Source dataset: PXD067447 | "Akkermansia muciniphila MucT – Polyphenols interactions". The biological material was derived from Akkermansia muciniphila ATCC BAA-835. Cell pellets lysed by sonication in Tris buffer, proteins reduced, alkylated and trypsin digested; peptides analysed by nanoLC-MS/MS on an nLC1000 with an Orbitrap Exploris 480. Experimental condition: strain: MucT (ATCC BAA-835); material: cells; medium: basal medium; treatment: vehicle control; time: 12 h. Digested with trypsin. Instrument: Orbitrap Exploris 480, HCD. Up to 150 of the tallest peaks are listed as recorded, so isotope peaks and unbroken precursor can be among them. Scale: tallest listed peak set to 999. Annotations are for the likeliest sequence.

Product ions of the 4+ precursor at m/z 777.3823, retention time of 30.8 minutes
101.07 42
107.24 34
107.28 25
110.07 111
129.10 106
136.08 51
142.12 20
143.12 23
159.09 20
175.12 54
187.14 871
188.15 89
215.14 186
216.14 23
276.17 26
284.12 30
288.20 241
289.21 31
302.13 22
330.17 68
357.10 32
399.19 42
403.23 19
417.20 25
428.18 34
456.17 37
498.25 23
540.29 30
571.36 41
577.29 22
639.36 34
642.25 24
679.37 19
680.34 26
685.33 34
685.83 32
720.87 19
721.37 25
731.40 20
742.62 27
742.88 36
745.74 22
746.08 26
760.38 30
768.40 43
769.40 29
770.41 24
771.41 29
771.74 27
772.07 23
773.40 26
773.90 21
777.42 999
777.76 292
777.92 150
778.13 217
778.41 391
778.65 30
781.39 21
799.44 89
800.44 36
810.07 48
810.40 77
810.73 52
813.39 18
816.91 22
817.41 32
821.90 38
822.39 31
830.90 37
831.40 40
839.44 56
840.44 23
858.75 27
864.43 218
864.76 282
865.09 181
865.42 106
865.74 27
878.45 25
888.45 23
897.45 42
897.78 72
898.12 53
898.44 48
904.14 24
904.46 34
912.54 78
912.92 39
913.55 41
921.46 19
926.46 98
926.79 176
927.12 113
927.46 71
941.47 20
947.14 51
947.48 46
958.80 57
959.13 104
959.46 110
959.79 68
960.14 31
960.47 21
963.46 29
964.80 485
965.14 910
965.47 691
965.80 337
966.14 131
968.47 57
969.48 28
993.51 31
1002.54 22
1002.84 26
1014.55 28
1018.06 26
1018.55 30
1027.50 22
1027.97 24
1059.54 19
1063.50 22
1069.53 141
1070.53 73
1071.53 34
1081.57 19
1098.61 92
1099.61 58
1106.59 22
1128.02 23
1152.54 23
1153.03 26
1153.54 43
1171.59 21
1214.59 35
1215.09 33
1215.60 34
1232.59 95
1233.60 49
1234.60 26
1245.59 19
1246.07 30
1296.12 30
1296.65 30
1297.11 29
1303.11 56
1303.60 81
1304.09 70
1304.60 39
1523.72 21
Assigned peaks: 175.12 = y_1 +R; 288.20 = y_2 +L; 403.23 = y_3 +D; 540.29 = y_4 +H; 639.36 = y_5 +V; 768.40 = y_6 +E; 839.44 = y_7 +A; 968.47 = y_8 +E; 1069.53 = y_9 +T; 1232.59 = y_10 +Y; 685.33 = y_11^2 +H; 1214.59 = y_21^2; 810.07 = y_21^3; 1296.12 = y_22^2 +Y; 864.43 = y_22^3; 897.45 = y_23^3 +V; 926.46 = y_24^3 +S; 964.80 = y_25^3 +D; 215.14 = b_2 +TI; 330.17 = b_3 +D; 417.20 = b_4 +S; 399.19 = b_4-18; 498.25 = b_5-18; 781.39 = b_14-18^2; 816.91 = b_15-18^2; 817.41 = b_15-17^2; 187.14 = a_2; 284.12 = int DSV-18; 302.13 = int DSV; 110.07 = immonium H; 136.08 = immonium Y; 188.15 = a_2 iso1; 216.14 = b_2 iso1; 289.21 = y_2 iso1; 769.40 = y_6 iso1; 770.41 = y_6 iso2; 810.40 = y_21^3 iso1; 810.73 = y_21^3 iso2; 840.44 = y_7 iso1; 864.76 = y_22^3 iso1; 865.09 = y_22^3 iso2; 865.42 = y_22^3 iso3; 897.78 = y_23^3 iso1; 898.12 = y_23^3 iso2; 898.44 = y_23^3 iso3; 926.79 = y_24^3 iso1; 927.12 = y_24^3 iso2; 927.46 = y_24^3 iso3; 965.14 = y_25^3 iso1; 965.47 = y_25^3 iso2; 965.80 = y_25^3 iso3; 969.48 = y_8 iso1; 1070.53 = y_9 iso1; 1071.53 = y_9 iso2; 1215.09 = y_21^2 iso1; 1215.60 = y_21^2 iso2; 1233.60 = y_10 iso1; 1234.60 = y_10 iso2
Ranked matches:
* TIDSVYSTSLRELNASHYTEAEVHDLR	almost certain, 99%
Modifications: none
Calculated monoisotopic mass: 3105.5003 Da
Intensity explained: 57%
Bond coverage: 16 of 26
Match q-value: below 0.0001
Protein match: AI-2E family transporter (Amuc_0120, B2ULS1)
Species: Akkermansia muciniphila
Measured neutral mass: 3105.500 Da
Residues the ladder does not order: T1-I2, S7-S16